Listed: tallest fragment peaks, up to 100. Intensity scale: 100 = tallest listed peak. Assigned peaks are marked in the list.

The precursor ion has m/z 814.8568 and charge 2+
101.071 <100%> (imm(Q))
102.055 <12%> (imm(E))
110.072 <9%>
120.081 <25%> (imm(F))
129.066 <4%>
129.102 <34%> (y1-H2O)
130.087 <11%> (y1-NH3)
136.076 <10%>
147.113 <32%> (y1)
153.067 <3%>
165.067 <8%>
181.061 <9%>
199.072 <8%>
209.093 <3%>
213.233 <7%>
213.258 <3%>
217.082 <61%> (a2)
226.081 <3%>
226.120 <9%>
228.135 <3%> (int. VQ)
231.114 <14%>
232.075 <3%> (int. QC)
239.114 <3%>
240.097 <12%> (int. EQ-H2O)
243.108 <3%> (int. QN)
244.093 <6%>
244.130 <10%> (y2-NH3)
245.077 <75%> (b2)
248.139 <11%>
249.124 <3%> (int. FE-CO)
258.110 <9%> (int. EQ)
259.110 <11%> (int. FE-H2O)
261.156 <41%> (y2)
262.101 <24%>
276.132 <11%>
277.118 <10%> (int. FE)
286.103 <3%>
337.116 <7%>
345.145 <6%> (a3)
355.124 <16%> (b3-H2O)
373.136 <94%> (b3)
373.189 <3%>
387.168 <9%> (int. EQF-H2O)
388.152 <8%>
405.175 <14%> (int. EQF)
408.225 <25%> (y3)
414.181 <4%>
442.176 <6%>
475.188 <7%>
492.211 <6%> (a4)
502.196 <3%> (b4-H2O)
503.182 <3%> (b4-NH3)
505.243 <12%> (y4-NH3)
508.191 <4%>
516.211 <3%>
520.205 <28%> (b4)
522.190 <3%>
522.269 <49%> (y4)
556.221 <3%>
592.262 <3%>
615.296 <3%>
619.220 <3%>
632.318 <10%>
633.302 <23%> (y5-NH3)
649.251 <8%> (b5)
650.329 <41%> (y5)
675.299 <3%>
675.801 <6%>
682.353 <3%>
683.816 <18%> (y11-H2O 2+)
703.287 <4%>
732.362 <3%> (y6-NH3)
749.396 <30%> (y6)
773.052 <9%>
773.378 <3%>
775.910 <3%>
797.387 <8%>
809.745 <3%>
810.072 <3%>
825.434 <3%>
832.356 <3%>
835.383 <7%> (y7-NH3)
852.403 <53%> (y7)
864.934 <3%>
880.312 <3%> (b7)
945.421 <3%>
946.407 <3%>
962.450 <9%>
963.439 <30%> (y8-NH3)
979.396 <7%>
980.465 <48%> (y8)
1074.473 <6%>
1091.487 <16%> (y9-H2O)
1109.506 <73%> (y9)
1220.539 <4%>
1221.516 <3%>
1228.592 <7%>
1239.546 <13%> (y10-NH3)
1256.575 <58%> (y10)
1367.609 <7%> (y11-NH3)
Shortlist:
  DEQFEQCVQNFNK 99%
Formula: C69H101N19O25S
Monoisotopic mass: 1627.6937 Da
Error: +3.3 ppm
Matched intensity: 79%
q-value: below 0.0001
Protein: Myc box-dependent-interacting protein 1 (Bin1, O08539)

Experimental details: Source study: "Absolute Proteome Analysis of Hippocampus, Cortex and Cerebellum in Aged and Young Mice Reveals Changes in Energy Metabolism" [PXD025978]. The sample was prepared from Mus musculus. The sample: strain: C57BL/10J; extract: SDS lysate, MED FASP LysC and trypsin digest. enzyme=trypsin. Instrument: Q Exactive HF; fragmentation: HCD.